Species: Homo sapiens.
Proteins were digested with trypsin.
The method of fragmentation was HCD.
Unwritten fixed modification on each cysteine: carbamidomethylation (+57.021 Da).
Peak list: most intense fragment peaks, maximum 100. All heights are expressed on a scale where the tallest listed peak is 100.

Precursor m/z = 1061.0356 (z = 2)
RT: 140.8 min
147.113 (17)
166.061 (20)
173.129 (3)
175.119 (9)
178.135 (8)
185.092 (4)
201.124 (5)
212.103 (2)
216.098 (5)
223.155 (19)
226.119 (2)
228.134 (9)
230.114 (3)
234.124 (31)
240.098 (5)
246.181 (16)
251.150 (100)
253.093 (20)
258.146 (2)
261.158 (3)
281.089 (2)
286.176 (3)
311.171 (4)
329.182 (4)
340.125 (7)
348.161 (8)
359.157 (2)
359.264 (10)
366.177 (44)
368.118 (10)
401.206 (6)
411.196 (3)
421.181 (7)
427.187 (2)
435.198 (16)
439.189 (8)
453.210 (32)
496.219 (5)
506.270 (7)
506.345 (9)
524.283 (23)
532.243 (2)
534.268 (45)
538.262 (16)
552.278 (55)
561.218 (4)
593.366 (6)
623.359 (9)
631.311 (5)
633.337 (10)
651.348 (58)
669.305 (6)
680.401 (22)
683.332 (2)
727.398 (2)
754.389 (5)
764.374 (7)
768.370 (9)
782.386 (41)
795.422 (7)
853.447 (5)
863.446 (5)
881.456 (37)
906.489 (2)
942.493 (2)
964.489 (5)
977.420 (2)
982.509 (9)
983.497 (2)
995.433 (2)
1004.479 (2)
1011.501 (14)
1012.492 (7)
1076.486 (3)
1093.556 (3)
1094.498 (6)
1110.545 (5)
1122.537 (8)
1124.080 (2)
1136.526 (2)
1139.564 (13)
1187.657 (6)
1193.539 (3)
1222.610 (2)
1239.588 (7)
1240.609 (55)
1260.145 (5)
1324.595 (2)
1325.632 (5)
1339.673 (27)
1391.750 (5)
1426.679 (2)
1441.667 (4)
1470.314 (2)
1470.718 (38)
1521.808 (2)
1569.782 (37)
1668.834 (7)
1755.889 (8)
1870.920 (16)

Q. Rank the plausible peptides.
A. LHDSVVMVTQESDSSFLVK
Match confidence: confident, 99%

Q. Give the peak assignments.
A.
147.113,y1
246.181,y2
359.264,y3
593.366,y5
680.401,y6
795.422,y7
1011.501,y9
1139.564,y10
1240.609,y11
1339.673,y12
1470.718,y13
1569.782,y14
1755.889,y16
1870.920,y17
1004.479,y18^2
251.150,b2
366.177,b3
453.210,b4
552.278,b5
651.348,b6
782.386,b7
881.456,b8
982.509,b9
1441.667,b13
1122.537,y10-17
435.198,b4-18
534.268,b5-18
633.337,b6-18
764.374,b7-18
863.446,b8-18
964.489,b9-18
223.155,a2
524.283,a5
754.389,a7
173.129,internal VT-28
201.124,internal VT
212.103,internal TQ-18
230.114,internal TQ
253.093,internal HD
261.158,internal FL
286.176,internal SVV
311.171,internal VTQ-18
329.182,internal VTQ
340.125,internal HDS
359.157,internal TQE
401.206,internal DSVV